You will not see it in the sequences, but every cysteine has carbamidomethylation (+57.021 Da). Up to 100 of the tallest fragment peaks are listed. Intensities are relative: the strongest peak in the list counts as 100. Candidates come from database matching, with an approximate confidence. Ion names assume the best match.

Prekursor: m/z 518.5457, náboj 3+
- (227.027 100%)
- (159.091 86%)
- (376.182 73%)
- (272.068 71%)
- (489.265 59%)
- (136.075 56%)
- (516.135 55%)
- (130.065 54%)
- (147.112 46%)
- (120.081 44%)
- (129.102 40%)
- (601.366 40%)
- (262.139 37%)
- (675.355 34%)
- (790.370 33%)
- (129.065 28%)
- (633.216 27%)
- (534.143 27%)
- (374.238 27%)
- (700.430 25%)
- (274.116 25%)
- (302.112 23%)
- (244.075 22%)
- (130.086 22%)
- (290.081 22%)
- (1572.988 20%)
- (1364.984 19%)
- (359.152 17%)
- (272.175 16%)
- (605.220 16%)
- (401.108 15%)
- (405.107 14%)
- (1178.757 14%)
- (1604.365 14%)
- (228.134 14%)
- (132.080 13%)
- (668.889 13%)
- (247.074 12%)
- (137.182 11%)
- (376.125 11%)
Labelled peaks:
- 129.102: y1-H2O
- 130.086: y1-NH3
- 147.112: y1
- 159.091: immonium W
- 228.134: int IN
- 247.074: int MD
- 262.139: y2
- 272.068: b2-H2O
- 274.116: int DW-CO
- 290.081: b2
- 302.112: int DW
- 359.152: y3-NH3
- 376.182: y3
- 401.108: b3-H2O
- 405.107: int CED
- 489.265: y4
- 516.135: b4-H2O
- 534.143: b4
- 605.220: a5
- 633.216: b5
- 790.370: y6
Best match: ECEDVMDWINDK
Confidence: firm, 99%
Modifications: only the fixed ones | Theoretical neutral mass: 1552.6174 Da | Backbone bonds with an ion: 8 of 11 | Source protein: Spectrin alpha chain, non-erythrocytic 1 (SPTAN1, Q13813) | Protein positions: 157-168 | Organism: Homo sapiens | Measured neutral mass: 1552.615 Da

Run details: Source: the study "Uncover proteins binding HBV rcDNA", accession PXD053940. Source organism: Homo sapiens. Experimental condition: strain: HepG2-NTCP-K7; material: cell extract; time: 5 min; extract: streptavidin bead pull-down, urea elution. Protease: trypsin. Acquired on Orbitrap Exploris 480 with HCD.